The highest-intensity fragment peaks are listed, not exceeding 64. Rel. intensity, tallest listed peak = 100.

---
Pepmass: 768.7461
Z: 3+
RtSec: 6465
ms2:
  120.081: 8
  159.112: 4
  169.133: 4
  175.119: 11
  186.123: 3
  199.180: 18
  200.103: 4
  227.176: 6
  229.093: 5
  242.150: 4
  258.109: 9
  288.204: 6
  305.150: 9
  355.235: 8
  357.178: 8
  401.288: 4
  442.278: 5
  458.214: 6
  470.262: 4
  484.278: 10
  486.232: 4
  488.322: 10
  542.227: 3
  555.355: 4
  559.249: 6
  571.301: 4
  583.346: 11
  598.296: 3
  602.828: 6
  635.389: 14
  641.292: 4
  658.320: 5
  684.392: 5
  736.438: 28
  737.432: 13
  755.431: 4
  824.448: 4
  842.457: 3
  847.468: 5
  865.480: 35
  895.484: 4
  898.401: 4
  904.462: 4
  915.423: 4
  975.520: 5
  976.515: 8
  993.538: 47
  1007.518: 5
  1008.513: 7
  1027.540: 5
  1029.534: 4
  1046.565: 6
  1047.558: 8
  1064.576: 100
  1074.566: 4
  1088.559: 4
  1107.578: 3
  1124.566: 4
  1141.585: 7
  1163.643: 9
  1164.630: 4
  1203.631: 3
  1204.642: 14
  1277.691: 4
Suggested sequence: LIQEVTASANNVAQETFSLIR
Confidence in the match: near certain, 99%
PTMs: none; Theoretical neutral mass: 2303.2121 Da; Matched intensity: 75%; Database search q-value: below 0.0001; Organism: Pisum sativum; Precursor neutral mass: 2303.216 Da
Assignments: 120.081 (Imm-F), 175.119 (y1), 199.180 (a2), 200.103 (internal AQ), 227.176 (b2), 229.093 (internal NN), 242.150 (internal IQ), 258.109 (internal QE), 288.204 (y2), 355.235 (b3), 357.178 (internal QEV), 401.288 (y3), 470.262 (internal IQEV), 484.278 (b4), 488.322 (y4), 555.355 (a5), 583.346 (b5), 635.389 (y5), 684.392 (b6), 736.438 (y6), 755.431 (b7), 824.448 (b8-18), 842.457 (b8), 847.468 (y7-18), 865.480 (y7), 895.484 (b9-18), 975.520 (y8-18), 976.515 (y8-17), 993.538 (y8), 1027.540 (b10), 1046.565 (y9-18), 1047.558 (y9-17), 1064.576 (y9), 1124.566 (b11-17), 1141.585 (b11), 1163.643 (y10), 1277.691 (y11)

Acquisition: Sample from Lathyrus oleraceus. Sample conditions: material: chloroplast membrane fraction; extract: sucrose gradient membrane fraction, in-gel tryptic digest. The peptides result from digestion with trypsin. The spectra were recorded on Orbitrap Eclipse.